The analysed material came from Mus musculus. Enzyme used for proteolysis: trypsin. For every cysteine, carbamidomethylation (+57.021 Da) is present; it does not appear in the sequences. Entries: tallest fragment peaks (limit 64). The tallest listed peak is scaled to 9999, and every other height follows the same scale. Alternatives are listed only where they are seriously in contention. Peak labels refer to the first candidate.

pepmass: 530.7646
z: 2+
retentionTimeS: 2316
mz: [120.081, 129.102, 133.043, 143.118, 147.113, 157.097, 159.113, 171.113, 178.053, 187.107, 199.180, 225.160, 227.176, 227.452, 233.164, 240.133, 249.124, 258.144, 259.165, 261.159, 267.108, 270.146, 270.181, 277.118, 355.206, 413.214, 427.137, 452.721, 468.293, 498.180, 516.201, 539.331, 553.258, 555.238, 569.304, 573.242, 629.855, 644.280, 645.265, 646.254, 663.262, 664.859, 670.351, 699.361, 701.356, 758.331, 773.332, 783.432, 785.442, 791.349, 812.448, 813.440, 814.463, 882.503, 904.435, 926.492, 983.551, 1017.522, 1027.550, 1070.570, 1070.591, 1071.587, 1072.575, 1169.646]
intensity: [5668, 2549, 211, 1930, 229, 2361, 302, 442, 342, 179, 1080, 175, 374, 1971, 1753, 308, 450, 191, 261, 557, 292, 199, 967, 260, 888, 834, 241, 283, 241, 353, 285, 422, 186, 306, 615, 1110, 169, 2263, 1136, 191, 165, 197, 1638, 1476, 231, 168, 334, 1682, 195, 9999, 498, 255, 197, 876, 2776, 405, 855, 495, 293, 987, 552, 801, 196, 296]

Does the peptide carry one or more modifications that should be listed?
Yes. Modification entry: carbamylation on the N-terminus.

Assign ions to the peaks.
| m/z | ion |
|---|---|
| 147.11 | y1 +K |
| 413.21 | y3 +HE |
| 573.24 | y4 +C |
| 644.28 | y5 +A |
| 791.35 | y6 +F |
| 904.44 | y7 +I |
| 452.72 | y7++ |
| 157.10 | b1 +(carb)-L |
| 270.18 | b2 +I |
| 258.14 | y2-H2O |
| 555.24 | y4-H2O |
| 773.33 | y6-H2O |
| 129.10 | a1 |
| 233.16 | IF-CO internal |
| 261.16 | IF internal |
| 267.11 | HE internal |
| 427.14 | CHE internal |
| 498.18 | ACHE internal |
| 516.20 | FACH internal |
| 120.08 | imm(F) |
| 133.04 | imm(C(cam)) |

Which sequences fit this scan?
(carb)-LIFACHEK [fairly confident, 85%]

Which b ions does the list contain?
b1 and b2.